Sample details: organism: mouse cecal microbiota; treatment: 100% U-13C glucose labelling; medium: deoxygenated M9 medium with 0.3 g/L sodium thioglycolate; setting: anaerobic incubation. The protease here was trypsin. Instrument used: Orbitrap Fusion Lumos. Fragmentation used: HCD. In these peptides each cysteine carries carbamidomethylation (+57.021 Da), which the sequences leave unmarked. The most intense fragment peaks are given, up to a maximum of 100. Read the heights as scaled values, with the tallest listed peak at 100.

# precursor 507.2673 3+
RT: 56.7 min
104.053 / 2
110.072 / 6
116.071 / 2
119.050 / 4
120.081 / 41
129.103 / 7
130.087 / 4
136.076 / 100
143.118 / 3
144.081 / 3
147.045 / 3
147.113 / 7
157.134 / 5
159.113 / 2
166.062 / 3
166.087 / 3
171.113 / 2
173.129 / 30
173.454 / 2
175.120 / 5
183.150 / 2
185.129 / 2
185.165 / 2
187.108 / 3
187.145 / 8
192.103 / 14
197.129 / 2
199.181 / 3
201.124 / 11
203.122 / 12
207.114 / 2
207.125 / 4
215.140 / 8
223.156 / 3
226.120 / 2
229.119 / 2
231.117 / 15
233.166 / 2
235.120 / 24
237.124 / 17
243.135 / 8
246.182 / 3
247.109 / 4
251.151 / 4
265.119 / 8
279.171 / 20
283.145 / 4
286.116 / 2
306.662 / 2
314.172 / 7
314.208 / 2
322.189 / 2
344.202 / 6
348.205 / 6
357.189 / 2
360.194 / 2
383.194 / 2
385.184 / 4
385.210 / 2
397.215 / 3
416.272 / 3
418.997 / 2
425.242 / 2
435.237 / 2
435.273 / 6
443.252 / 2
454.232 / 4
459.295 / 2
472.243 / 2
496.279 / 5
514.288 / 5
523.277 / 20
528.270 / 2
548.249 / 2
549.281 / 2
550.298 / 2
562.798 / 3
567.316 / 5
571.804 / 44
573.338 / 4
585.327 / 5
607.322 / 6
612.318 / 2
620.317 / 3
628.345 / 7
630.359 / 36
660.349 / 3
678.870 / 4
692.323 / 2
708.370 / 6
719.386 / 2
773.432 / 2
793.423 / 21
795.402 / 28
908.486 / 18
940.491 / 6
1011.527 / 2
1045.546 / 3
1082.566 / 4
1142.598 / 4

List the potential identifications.
YTIPHISTGDIFR - very high

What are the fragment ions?
Imm-H (110.072), Imm-F (120.081), Imm-Y (136.076), int IS-CO (173.129), y1 (175.120), int TI-CO (187.145), int TI-H2O (197.129), int IS (201.124), int PH-CO (207.125), int TI (215.140), int HI-CO (223.156), int DI (229.119), int PH (235.120), a2 (237.124), b2-H2O (247.109), int HI (251.151), b2 (265.119), b5^2 (306.662), y2 (322.189), int IPH (348.205), b3-H2O (360.194), int PHIS (435.237), y3 (435.273), y9^2 (523.277), y4 (550.298), y10-H2O^2 (562.798), y10^2 (571.804), y5 (607.322), b5 (612.318), y11^2 (628.345), y12^2 (678.870), y6 (708.370), y7 (795.402), y8 (908.486), y9 (1045.546), y10 (1142.598)

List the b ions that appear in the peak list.
b2 and b5.

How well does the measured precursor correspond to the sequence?
With a calculated m/z of 507.2683, the error comes to -2.0 ppm.

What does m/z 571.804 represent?
The peak at m/z 571.804 comes from y10^2, that is, the last 10 residues (PHISTGDIFR), charge 2+.

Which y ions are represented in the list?
y1, y2, y3, y4, y5, y6, y7, y8, y9, y10, y11 and y12.